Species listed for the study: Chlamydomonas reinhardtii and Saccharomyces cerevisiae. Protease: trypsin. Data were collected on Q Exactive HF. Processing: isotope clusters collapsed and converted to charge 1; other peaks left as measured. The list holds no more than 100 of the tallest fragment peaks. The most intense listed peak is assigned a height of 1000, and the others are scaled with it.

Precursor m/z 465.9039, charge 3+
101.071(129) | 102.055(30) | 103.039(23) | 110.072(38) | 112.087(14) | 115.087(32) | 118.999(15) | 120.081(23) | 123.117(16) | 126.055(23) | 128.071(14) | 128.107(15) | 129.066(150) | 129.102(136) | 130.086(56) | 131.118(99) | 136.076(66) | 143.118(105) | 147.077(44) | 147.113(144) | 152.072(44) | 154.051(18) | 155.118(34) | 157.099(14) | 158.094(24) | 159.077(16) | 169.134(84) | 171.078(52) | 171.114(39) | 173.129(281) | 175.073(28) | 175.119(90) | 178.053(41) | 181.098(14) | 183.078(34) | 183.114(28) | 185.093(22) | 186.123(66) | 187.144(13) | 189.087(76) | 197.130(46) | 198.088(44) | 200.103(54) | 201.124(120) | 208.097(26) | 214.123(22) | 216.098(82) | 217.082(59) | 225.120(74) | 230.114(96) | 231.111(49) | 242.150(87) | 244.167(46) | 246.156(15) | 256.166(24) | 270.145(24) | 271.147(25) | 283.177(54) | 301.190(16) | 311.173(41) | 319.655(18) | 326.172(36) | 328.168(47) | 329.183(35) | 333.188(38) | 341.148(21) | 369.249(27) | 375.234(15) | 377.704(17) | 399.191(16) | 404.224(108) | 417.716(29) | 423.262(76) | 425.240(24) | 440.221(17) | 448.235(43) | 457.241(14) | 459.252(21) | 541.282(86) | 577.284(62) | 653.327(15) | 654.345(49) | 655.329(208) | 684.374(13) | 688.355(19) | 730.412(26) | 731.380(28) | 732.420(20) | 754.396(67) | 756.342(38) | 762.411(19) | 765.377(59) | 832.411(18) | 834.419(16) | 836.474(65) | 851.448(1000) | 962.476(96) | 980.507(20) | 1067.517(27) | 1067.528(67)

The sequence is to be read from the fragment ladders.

The precursor's neutral mass is 1394.690 Da, given m/z 465.9039 and charge 3+.

The y-ion series, read from the C-terminus, with a start of 19.018 (water plus a proton):
y1 175.119: +156.101 = R
y2 246.156: +71.037 = A
y3 333.188: +87.032 = S
y4 404.224: +71.036 = A
y5 541.282: +137.058 = H
y6 655.329: +114.047 = N
y7 754.396: +99.067 = V
y8 851.448: +97.052 = P
y10 1067.517: +216.069 = perhaps D + T, or E + S (order unknown)
From the final y ion to the whole peptide (MH+): 328.18 = a gap, left open

b ladder (N-terminus first), start = proton (1.007):
b? 129.066: +128.059 = perhaps Q, or A + G (order unknown)
b? 216.098: +87.032 = S
b? 329.183: +113.085 = L/I

What the steps support is [gap 128.059]SL[gap 216.069]PVNHASAR; they leave the rest open. Leu and Ile weigh the same, so both are written L.

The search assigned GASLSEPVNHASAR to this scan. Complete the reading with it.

128.059 Da is GA, whose residues add up to 128.059.
216.069 Da is SE, whose residues add up to 216.075.
Calculated mass 1394.690 Da; observed 1394.690 Da.

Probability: 0.99
Assignments: 851.448 y8 | 173.129 internal SL-CO | 655.329 y6 | 129.066 b2 | 101.071 a2 | 201.124 internal SL | 404.224 y4 | 962.476 y9-H2O | 230.114 internal ASA | 175.119 y1 | 541.282 y5 | 169.134 internal PV-CO | 216.098 b3 | 189.087 internal SE-CO | 754.396 y7 | 217.082 internal SE | 328.168 y6++ | 197.130 internal PV | 198.088 b3-H2O | 311.173 b4-H2O | 110.072 immonium H | 333.188 y3 | 326.172 internal EPV | 329.183 b4 | 102.055 immonium E | 417.716 y8-NH3++ | 183.114 internal SL-H2O | 1067.517 y10 | 271.147 y5++ | 158.094 y1-NH3 | 319.655 y6-NH3++ | 377.704 y7++ | 159.077 internal AS | 834.419 y8-NH3 | 246.156 y2 | 112.087 immonium R-NH3